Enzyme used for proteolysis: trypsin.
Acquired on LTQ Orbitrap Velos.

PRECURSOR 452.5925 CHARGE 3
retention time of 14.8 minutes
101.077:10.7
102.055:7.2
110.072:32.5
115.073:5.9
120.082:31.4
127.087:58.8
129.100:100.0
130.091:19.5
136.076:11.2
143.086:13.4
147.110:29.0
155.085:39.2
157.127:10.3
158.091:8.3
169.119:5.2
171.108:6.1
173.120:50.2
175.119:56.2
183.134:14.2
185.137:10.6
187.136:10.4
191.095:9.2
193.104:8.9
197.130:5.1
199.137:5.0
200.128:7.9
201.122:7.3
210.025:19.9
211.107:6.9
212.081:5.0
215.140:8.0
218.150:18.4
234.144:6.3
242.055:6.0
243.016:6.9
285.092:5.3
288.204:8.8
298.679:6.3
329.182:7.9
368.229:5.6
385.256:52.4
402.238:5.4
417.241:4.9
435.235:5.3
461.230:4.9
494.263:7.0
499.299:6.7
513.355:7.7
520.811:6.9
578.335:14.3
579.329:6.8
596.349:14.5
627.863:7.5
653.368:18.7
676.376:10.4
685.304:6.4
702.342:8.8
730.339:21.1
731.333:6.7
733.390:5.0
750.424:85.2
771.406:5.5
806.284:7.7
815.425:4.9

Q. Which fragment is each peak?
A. y1 +R = 175.12, y2 +I = 288.20, y3 +P = 385.26, y4 +K = 513.36, y8^2 = 520.81, y9^2 +D = 578.34, y10^2 +V = 627.86, b2 +TV = 201.12, b6 = 730.34, y1-NH3 = 158.09, y3-NH3 = 368.23, a6 = 702.34, E immonium = 102.06

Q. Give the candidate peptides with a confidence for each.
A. TVDREELKPIR 99%

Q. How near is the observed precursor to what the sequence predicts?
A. Error in ppm: -0.9 (calculated m/z 452.5929).

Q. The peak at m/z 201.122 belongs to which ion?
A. The ion at m/z 201.122 is b2, corresponding to the first 2 residues (TV), charge 1+.

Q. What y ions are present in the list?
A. y1, y2, y3, y4, y8, y9 and y10.

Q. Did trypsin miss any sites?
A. n = 1; after R4.